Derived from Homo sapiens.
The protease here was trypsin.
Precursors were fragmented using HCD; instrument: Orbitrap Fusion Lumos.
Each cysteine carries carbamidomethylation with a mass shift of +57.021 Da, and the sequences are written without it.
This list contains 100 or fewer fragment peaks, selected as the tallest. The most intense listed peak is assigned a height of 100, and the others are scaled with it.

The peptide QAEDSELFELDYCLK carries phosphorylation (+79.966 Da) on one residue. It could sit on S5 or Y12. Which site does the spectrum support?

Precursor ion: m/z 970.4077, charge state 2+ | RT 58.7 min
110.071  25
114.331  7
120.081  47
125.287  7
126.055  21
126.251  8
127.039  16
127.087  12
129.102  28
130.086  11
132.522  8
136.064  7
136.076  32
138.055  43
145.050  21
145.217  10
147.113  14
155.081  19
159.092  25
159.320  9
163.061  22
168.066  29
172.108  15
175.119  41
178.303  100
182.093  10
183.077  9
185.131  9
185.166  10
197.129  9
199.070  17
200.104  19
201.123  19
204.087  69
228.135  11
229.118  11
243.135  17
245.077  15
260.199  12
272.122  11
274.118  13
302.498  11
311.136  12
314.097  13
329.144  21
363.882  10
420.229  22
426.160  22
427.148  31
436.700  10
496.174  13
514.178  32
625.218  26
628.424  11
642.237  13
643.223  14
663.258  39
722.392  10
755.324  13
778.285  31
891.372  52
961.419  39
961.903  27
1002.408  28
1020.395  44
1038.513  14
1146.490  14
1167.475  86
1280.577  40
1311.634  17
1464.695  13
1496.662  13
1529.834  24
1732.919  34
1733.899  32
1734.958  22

Compatible with y6 at 891.372, y7 at 1020.395 and y8 at 1167.475: Y12. Not compatible: S5. The location is Y12: QAEDSELFELDY[+79.9663]CLK.

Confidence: 99%
Fragment matches:
immonium F	120.081
y1-H2O	129.102
y1-NH3	130.086
immonium Y	136.076
y1	147.113
a2	172.108
b2-H2O	182.093
b2-NH3	183.077
b2	200.104
int LD-CO	201.123
int LD	229.118
int EL	243.135
int ED	245.077
y2	260.199
b3-H2O	311.136
b3	329.144
y3	420.229
b4-H2O	426.160
b4-NH3	427.148
b5-NH3	514.178
b6-H2O	642.237
b6-NH3	643.223
y4	663.258
b7-H2O	755.324
y5	778.285
y6	891.372
precursor-NH3++	961.903
y7-H2O	1002.408
y7	1020.395
y8	1167.475
y9	1280.577
y11	1496.662